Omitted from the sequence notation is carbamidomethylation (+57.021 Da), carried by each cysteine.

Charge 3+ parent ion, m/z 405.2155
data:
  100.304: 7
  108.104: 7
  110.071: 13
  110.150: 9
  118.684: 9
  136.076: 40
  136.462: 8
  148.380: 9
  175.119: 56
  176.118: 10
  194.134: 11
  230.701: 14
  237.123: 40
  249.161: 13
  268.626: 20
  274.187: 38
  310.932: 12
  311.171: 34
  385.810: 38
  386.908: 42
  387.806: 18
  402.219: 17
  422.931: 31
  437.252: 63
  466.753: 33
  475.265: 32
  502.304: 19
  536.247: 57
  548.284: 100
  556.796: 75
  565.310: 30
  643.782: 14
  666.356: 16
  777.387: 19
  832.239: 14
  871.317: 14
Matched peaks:
175.119  y1 +R
274.187  y2 +V
437.252  y3 +Y
565.310  y4 +Q
475.265  y7++ +RDL
556.796  y8++ +Y
536.247  b4
268.626  b4++
777.387  b6 +LQ
548.284  y4-NH3
466.753  y7-NH3++
237.123  a2
136.076  imm Y
Best candidate: TYRDLQYVR [99%]
Chemical formula: C54H84N16O16
Theoretical neutral mass: 1212.6251 Da
Intensity explained: 61%
Cleavages seen: 7 of 8
Neutral mass: 1212.625 Da
Order not fixed by the main ion series: R3-D4

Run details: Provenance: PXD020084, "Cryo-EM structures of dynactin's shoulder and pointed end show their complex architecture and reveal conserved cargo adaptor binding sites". The biological source of the sample is Homo sapiens. Sample conditions: run type: fraction series; material: purified dynactin complex from brain; treatment: BS3 crosslinking; dose: 1.5 mM BS3; time: 2 hours crosslinking at 4 °C; extract: strong cation exchange crosslink enrichment; fraction: SCX fractions 20-21. Proteolysis: trypsin. The spectra were recorded on Orbitrap Fusion Lumos.